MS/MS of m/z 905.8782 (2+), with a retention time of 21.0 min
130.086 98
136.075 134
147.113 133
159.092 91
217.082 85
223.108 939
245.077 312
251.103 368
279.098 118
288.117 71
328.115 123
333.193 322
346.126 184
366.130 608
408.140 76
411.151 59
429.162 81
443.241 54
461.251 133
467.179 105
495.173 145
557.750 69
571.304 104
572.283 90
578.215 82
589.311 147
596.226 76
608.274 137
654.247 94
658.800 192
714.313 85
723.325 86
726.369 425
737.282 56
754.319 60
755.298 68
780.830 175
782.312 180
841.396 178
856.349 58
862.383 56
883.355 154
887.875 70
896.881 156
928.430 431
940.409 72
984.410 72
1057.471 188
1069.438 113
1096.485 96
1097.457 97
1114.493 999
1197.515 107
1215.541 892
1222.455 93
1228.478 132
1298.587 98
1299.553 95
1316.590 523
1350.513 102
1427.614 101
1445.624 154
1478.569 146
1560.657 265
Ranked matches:
  SYDETTGESDHQQWK (99%)
Mods: none
Elemental formula: C76H107N21O31
Calculated mass: 1809.7442 Da
Bond coverage: 13 of 14
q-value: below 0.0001
Observed mass: 1809.742 Da
Order not shown by the fragments: S1-Y2
Explained peaks: 1114.493 y9, 223.108 a2, 1215.541 y10, 366.130 b3, 1316.590 y11, 928.430 y7, 726.369 y5, 251.103 b2, 333.193 y2, 245.077 int DE, 1560.657 y13, 658.800 y11 2+, 1057.471 y8, 346.126 int DET, 841.396 y6, 780.830 y13 2+, 896.881 prec-H2O 2+, 1445.624 y12, 589.311 y4, 1478.569 b13, 495.173 b4, 608.274 y10 2+, 136.075 immonium Y, 147.113 y1, 461.251 y3, 328.115 int DET-H2O, 279.098 int YD, 467.179 a4, 571.304 y4-H2O, 1350.513 b12, 1427.614 y12-H2O, 1298.587 y11-H2O, 130.086 y1-NH3, 1097.457 y9-NH3, 1096.485 y9-H2O, 1299.553 y11-NH3, 1222.455 b11, 159.092 immonium W, 572.283 y4-NH3, 723.325 y12 2+, 217.082 int ES, 714.313 y12-H2O 2+, 578.215 b5-H2O, 408.140 int YDE, 596.226 b5, 557.750 y9 2+, 443.241 y3-H2O

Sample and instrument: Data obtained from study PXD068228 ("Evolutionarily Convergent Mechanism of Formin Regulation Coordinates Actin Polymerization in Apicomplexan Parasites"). Organism of origin: Toxoplasma gondii ME49. Peptides were generated by digestion with trypsin. Analysis was carried out on Orbitrap Eclipse.